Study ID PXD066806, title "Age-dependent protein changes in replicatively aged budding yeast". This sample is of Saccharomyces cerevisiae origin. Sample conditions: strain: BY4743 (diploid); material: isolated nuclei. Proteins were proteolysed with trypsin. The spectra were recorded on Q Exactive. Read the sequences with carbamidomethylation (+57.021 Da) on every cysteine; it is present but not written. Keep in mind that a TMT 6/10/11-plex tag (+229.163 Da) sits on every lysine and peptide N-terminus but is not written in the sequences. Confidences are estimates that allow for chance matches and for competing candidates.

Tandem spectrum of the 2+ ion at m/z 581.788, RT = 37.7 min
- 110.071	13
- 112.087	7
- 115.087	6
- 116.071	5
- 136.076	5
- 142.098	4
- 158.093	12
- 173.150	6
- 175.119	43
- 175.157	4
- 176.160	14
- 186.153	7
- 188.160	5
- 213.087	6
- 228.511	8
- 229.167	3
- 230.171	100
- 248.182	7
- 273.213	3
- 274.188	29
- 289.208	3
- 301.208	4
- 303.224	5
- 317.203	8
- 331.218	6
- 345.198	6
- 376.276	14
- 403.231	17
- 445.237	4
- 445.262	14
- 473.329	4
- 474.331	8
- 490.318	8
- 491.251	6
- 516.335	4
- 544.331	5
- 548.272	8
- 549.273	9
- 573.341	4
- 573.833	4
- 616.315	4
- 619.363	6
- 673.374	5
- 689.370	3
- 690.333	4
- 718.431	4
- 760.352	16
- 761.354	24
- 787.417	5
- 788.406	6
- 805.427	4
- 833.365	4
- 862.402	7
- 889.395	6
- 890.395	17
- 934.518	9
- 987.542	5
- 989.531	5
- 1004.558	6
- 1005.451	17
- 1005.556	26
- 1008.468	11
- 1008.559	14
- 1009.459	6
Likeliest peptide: TCGPDEVR
Chance of being right: 99%
PTMs: only the fixed ones
Calculated monoisotopic mass: 1161.5651 Da
Taxon: Saccharomyces cerevisiae
Cleavage: one end was not made by the enzyme
Ions assigned:
- 110.071	13 ?
- 112.087	7 Imm-R-NH3
- 115.087	6 ?
- 116.071	5 ?
- 136.076	5 ?
- 142.098	4 ?
- 158.093	12 y1-NH3
- 173.150	6 ?
- 175.119	43 y1
- 175.157	4 ?
- 176.160	14 ?
- 186.153	7 ?
- 188.160	5 ?
- 213.087	6 ?
- 228.511	8 ?
- 229.167	3 ?
- 230.171	100 cleaved tag
- 248.182	7 ?
- 273.213	3 ?
- 274.188	29 y2
- 289.208	3 ?
- 301.208	4 ?
- 303.224	5 a1
- 317.203	8 ?
- 331.218	6 b1
- 345.198	6 ?
- 376.276	14 ?
- 403.231	17 y3
- 445.237	4 ?
- 445.262	14 ?
- 473.329	4 ?
- 474.331	8 ?
- 490.318	8 ?
- 491.251	6 b2
- 516.335	4 ?
- 544.331	5 ?
- 548.272	8 b3
- 549.273	9 ?
- 573.341	4 ?
- 573.833	4 ?
- 616.315	4 ?
- 619.363	6 ?
- 673.374	5 ?
- 689.370	3 ?
- 690.333	4 ?
- 718.431	4 ?
- 760.352	16 b5
- 761.354	24 ?
- 787.417	5 ?
- 788.406	6 ?
- 805.427	4 ?
- 833.365	4 ?
- 862.402	7 ?
- 889.395	6 b6
- 890.395	17 ?
- 934.518	9 ?
- 987.542	5 ?
- 989.531	5 ?
- 1004.558	6 ?
- 1005.451	17 ?
- 1005.556	26 ?
- 1008.468	11 ?
- 1008.559	14 ?
- 1009.459	6 ?